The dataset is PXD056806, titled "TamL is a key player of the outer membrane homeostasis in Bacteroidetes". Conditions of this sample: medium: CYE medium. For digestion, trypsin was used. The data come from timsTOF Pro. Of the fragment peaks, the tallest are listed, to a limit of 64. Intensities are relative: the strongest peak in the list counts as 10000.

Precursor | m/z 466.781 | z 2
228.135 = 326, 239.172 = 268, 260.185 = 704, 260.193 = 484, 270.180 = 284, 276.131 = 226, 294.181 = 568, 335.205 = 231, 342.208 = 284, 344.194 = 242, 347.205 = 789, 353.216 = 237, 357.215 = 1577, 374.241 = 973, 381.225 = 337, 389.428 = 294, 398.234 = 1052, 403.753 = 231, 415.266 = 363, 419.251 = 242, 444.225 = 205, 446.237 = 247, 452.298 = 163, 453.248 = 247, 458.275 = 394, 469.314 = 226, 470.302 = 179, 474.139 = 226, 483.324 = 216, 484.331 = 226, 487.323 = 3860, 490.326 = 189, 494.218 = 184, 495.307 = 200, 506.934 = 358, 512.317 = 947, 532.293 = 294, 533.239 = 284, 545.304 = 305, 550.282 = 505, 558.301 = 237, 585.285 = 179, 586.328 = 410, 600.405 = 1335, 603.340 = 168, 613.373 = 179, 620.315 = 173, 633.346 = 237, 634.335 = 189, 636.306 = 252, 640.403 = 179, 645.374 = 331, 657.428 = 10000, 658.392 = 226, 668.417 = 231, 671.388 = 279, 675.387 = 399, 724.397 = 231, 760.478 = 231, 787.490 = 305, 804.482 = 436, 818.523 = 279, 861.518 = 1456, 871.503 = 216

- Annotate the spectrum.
  260.193 -> y2; 374.241 -> y3; 487.323 -> y4; 600.405 -> y5; 657.428 -> y6; 804.482 -> y7; 861.518 -> y8; 276.131 -> b3; 446.237 -> b5; 357.215 -> y3-NH3; 469.314 -> y4-H2O; 470.302 -> y4-NH3; 640.403 -> y6-NH3; 458.275 -> precursor-NH3++

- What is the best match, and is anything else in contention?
  AGFGLINIK
Estimated confidence: confident, 99%

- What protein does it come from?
  Outer membrane protein beta-barrel domain-containing protein (SAMN05444388_104137, A0A1M5MDL2), residues 69 to 77.

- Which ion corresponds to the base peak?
  Peak m/z 657.428 -> y6: the last 6 residues (GLINIK), charge 1+.

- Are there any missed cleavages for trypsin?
  Missed sites: 0.

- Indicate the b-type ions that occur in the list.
  b3 and b5.